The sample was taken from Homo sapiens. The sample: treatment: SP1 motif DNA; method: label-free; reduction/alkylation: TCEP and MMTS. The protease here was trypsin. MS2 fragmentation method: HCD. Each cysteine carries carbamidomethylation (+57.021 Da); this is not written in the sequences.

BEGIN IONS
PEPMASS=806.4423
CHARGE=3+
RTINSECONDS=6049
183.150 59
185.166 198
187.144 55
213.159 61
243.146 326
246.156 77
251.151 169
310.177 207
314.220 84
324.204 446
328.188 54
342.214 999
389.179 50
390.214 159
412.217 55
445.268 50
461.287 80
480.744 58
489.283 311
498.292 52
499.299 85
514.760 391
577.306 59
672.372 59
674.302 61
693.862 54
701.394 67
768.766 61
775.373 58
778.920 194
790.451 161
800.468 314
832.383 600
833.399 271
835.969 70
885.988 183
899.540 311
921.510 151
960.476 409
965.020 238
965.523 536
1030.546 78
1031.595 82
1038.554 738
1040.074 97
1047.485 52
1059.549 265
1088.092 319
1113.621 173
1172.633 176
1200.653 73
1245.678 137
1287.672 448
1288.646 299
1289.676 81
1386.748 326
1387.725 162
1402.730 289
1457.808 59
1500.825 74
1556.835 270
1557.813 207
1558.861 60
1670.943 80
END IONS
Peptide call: GGKVFSATLGLVDIVKGTNSYYK
Confidence in the match: secure
Mods: none
Protein match: Poly [ADP-ribose] polymerase 1 (PARP1, P09874)
Location: 549-571
Measured neutral mass: 2416.305 Da
Assignments:
310.177: y2
832.383: y7
960.476: y8
480.744: y8^2
1059.549: y9
1172.633: y10
1287.672: y11
693.862: y12^2
1556.835: y14
778.920: y14^2
885.988: y16^2
921.510: y17^2
965.020: y18^2
1038.554: y19^2
1088.092: y20^2
243.146: b3
342.214: b4
489.283: b5
1031.595: b11
1245.678: b13
324.204: b4-H2O
1113.621: b12-NH3
314.220: a4
461.287: a5
185.166: internal LV-CO
213.159: internal LV
328.188: internal LVD
965.523: y18^2 iso1